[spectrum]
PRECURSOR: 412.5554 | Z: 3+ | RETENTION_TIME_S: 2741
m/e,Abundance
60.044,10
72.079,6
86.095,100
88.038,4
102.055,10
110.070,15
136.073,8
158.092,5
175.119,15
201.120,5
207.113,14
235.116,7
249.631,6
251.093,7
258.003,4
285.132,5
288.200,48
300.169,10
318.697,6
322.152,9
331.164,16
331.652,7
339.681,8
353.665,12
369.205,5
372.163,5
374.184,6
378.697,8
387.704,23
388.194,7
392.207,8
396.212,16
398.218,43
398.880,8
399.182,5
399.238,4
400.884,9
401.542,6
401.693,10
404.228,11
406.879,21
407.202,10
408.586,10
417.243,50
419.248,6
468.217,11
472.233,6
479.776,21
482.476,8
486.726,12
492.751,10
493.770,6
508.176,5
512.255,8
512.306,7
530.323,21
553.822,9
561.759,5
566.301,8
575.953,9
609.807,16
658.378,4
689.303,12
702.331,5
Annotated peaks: y1 +R (175.12); y2 +I (288.20); y3 +E (417.24); y4 +L (530.32); b3 +SFH (372.16); b5(2+) +K[Carbamyl]Y (353.67); y1-NH3 (158.09); y3-H2O (399.24); y8-NH3(2+) (566.30); b5-NH3 (689.30); b6-NH3(2+) (401.69); a1 (60.04); a2 (207.11); precursor-NH3(3+) (406.88); int FH (285.13); Imm-L/I (86.10); Imm-E (102.06); Imm-H (110.07); Imm-Y (136.07)
Possible identities:
* SFHK[Carbamyl]YLEIR 60%
* [Carbamyl]-SFHKYLEIR 25%
* another sequence or form 15%
Too few site-determining ions to place the modification firmly.
From protein: Mitochondrial glycoprotein (L484_009891, W9S1Z5) | Protein positions: 215-223 | Precursor neutral mass: 1234.644 Da

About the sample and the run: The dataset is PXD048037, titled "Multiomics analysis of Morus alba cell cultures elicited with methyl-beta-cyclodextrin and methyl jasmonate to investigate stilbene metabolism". Derived from Morus alba. The sample: material: suspension culture cells; extract: total protein, phenol extraction, tryptic digest. The enzyme used for digestion was trypsin. The spectra come from 6550 iFunnel Q-TOF LC/MS, and fragmentation was by CID.